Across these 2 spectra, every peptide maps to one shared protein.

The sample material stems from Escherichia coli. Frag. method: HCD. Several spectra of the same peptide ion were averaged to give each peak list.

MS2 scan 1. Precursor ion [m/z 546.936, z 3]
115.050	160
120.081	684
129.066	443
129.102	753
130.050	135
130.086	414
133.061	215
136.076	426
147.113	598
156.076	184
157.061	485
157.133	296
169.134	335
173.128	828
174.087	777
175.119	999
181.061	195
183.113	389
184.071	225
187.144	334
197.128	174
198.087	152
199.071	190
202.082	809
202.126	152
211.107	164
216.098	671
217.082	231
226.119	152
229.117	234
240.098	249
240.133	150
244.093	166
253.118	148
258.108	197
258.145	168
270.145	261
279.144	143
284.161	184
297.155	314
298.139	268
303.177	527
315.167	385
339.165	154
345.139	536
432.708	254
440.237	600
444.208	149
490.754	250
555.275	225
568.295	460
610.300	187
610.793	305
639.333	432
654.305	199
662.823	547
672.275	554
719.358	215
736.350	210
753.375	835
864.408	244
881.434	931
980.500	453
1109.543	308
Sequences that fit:
1. NSLSQEVQNAQHQR (prob. 99%)
Ion assignments: y1 = 175.119, y2 = 303.177, y3 = 440.237, y4 = 568.295, y5 = 639.333, y6 = 753.375, y7 = 881.434, y8 = 980.500, y8^2 = 490.754, y9 = 1109.543, y9^2 = 555.275, y11^2 = 662.823, y12^2 = 719.358, b2 = 202.082, b3 = 315.167, y6-NH3 = 736.350, y7-NH3 = 864.408, y7-NH3^2 = 432.708, y10-H2O^2 = 610.300, y10-NH3^2 = 610.793, y11-NH3^2 = 654.305, b2-H2O = 184.071, b3-H2O = 297.155, b3-NH3 = 298.139, a2 = 174.087, int. SQ-H2O = 198.087, int. EV-H2O = 211.107, int. SQ = 216.098, int. EV = 229.117, int. QE-H2O = 240.098, int. QE = 258.108, int. SQE = 345.139, int. SQEV = 444.208

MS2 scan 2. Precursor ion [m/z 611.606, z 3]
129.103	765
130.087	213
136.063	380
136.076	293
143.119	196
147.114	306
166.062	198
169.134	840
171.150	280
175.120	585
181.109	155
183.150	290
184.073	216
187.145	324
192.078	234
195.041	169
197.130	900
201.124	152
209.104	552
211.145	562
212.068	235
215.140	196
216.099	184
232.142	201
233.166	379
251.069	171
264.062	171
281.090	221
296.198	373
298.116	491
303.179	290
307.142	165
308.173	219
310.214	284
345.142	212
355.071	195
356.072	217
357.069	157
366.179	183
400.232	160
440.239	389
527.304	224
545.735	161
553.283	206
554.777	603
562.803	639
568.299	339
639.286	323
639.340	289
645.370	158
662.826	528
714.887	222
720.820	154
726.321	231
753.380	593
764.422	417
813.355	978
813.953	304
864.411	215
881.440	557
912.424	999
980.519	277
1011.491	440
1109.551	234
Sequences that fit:
1. NNS(+79.97)LSQEVQNAQHQR (prob. 98%)
Ion assignments: y1 = 175.120, y2 = 303.179, y3 = 440.239, y4 = 568.299, y5 = 639.340, y6 = 753.380, y7 = 881.440, y9 = 1109.551, y11^2 = 662.826, y7-NH3 = 864.411, b2-NH3 = 212.068, b3-H3PO4 = 298.116, int. SQE = 345.142

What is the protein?
Cell division protein ZapB (zapB, P0AF36).

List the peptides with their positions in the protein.
NNSLSQEVQNAQHQR (36-50), NSLSQEVQNAQHQR (37-50).

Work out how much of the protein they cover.
19% of the protein: 15 of 81 residues.